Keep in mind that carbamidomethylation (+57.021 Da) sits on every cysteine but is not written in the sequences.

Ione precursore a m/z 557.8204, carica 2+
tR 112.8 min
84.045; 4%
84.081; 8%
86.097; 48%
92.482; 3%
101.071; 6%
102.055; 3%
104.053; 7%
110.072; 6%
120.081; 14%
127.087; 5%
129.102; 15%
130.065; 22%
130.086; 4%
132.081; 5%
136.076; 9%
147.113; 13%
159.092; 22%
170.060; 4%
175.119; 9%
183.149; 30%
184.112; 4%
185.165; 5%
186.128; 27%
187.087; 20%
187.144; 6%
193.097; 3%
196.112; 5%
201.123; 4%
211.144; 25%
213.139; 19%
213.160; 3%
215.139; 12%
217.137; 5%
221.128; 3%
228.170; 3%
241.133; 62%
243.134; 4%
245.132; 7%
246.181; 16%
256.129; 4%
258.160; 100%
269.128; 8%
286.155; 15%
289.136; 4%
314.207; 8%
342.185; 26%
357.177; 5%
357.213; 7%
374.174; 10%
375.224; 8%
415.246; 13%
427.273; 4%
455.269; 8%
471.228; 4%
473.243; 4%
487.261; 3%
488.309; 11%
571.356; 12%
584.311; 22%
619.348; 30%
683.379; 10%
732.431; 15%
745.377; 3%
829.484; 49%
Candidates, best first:
1) WVPLMIEVK [0.99]
PTMs: none | Elemental formula: C54H87N11O12S | Explained intensity: 66% | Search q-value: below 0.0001 | Source protein: HTH La-type RNA-binding domain-containing protein (larp1, A0A8C4F0T7) | Position in protein: 265-273 | Observed mass: 1113.626 Da | Residues whose order the peaks leave open: W1-V2
Marked peaks:
84.045; 4% <imm E-H2O>
84.081; 8% <imm K-NH3>
86.097; 48% <imm L/I>
92.482; 3% <?>
101.071; 6% <?>
102.055; 3% <imm E>
104.053; 7% <imm M>
110.072; 6% <?>
120.081; 14% <?>
127.087; 5% <?>
129.102; 15% <y1-H2O>
130.065; 22% <?>
130.086; 4% <y1-NH3>
132.081; 5% <?>
136.076; 9% <?>
147.113; 13% <y1>
159.092; 22% <imm W>
170.060; 4% <?>
175.119; 9% <?>
183.149; 30% <internal-PL-CO>
184.112; 4% <?>
185.165; 5% <?>
186.128; 27% <?>
187.087; 20% <?>
187.144; 6% <?>
193.097; 3% <?>
196.112; 5% <?>
201.123; 4% <?>
211.144; 25% <internal-PL>
213.139; 19% <?>
213.160; 3% <?>
215.139; 12% <internal-IE-CO>
217.137; 5% <internal-LM-CO>
221.128; 3% <?>
228.170; 3% <y2-H2O>
241.133; 62% <?>
243.134; 4% <internal-IE>
245.132; 7% <internal-LM>
246.181; 16% <y2>
256.129; 4% <?>
258.160; 100% <a2>
269.128; 8% <?>
286.155; 15% <b2>
289.136; 4% <?>
314.207; 8% <?>
342.185; 26% <internal-PLM>
357.177; 5% <?>
357.213; 7% <y3-H2O>
374.174; 10% <internal-MIE>
375.224; 8% <y3>
415.246; 13% <y7 2+>
427.273; 4% <?>
455.269; 8% <internal-PLMI>
471.228; 4% <?>
473.243; 4% <internal-MIEV>
487.261; 3% <internal-LMIE>
488.309; 11% <y4>
571.356; 12% <?>
584.311; 22% <internal-PLMIE>
619.348; 30% <y5>
683.379; 10% <internal-PLMIEV>
732.431; 15% <y6>
745.377; 3% <?>
829.484; 49% <y7>

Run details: The sample was prepared from Dicentrarchus labrax. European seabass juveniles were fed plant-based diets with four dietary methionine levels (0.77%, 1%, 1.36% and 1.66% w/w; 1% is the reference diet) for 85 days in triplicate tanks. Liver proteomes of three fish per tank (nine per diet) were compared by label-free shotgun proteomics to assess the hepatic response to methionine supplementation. Digestion was done with trypsin. The peptides were measured on Q Exactive.